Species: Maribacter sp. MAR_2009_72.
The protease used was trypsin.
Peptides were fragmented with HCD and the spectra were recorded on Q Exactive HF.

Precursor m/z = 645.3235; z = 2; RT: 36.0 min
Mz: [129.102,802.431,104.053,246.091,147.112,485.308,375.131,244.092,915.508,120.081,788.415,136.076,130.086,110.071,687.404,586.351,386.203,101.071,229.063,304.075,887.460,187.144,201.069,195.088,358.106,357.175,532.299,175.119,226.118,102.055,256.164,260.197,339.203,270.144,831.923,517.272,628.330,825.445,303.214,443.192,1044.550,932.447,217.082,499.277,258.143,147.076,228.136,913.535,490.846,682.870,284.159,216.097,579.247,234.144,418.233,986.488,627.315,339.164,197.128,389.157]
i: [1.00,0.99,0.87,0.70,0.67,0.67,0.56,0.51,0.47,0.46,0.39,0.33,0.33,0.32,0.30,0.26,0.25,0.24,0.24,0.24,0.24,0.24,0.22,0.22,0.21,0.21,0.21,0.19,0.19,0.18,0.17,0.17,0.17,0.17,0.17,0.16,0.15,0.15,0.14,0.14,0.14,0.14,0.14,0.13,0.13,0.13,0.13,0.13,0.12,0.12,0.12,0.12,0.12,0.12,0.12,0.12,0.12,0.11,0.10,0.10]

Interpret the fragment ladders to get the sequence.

Precursor neutral mass is 1288.632 Da (m/z 645.3235, charge state 2+).

y series, read from the C-terminus, beginning at water plus a proton (19.018):
y1 147.112: +128.094 = K
y2 260.197: +113.085 = L/I
y4 485.308: +225.111 = possibly P + Q (order not shown)
y5 586.351: +101.043 = T
y6 687.404: +101.053 = T
y7 802.431: +115.027 = tentatively D
y8 915.508: +113.077 = L/I
y9 1044.550: +129.042 = E
Subtract the last y ion from the whole peptide (MH+): 245.09 = possibly M + N (order not shown)

b series, N-terminal end first, starting from the mass of a proton (1.007):
b2 246.091: +245.084 = possibly M + N (order not shown)
b3 375.131: +129.040 = E

Combined: [gap 245.084]EL[gap 115.027]TT[gap 225.111]LK. These steps give only the mass of each gap. Each L may be isoleucine.

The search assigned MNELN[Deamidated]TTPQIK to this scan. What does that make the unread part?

The gap of 245.084 is MN, calculated 245.083.
The gap of 115.027 is N[Deamidated], calculated 115.027.
The gap of 225.111 is PQ, calculated 225.111.
The whole peptide comes to 1288.633 Da, against 1288.632 measured.

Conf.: secure, 99%
Annotation:
- y_1-H2O, 129.10
- y_7, 802.43
- M immonium, 104.05
- b_2, 246.09
- y_1, 147.11
- y_4, 485.31
- b_3, 375.13
- internal NE, 244.09
- y_8, 915.51
- y_1-NH3, 130.09
- y_6, 687.40
- y_5, 586.35
- Q immonium, 101.07
- b_2-NH3, 229.06
- b_3-NH3, 358.11
- internal NEL, 357.18
- internal PQ, 226.12
- E immonium, 102.06
- y_2, 260.20
- internal PQI, 339.20
- y_9, 1044.55
- internal N[Deamidated]T, 217.08
- internal NE-CO, 216.10
- internal NEL-H2O, 339.16